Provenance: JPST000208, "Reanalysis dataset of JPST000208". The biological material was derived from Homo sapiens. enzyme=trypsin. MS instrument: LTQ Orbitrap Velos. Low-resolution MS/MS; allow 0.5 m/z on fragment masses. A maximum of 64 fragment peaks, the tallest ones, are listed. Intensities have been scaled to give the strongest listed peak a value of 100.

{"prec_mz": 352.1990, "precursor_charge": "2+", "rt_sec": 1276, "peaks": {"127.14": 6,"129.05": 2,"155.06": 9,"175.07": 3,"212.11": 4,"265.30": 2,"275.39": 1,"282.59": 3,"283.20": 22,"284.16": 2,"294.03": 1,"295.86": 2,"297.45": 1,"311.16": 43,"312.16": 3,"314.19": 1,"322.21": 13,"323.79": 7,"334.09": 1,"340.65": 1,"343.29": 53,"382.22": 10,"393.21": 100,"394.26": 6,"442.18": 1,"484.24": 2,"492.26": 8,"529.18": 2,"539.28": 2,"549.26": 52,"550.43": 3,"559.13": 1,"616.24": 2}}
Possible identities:
1. GVGPAFR: more likely than not, 75%
Neutral mass: 702.383 Da
Peak identities:
y1 175.07
a4 283.20
b4 311.16
y2 322.21
y6^2 323.79
parent-H2O^2 343.29
b5 382.22
y3 393.21
y3 iso1 394.26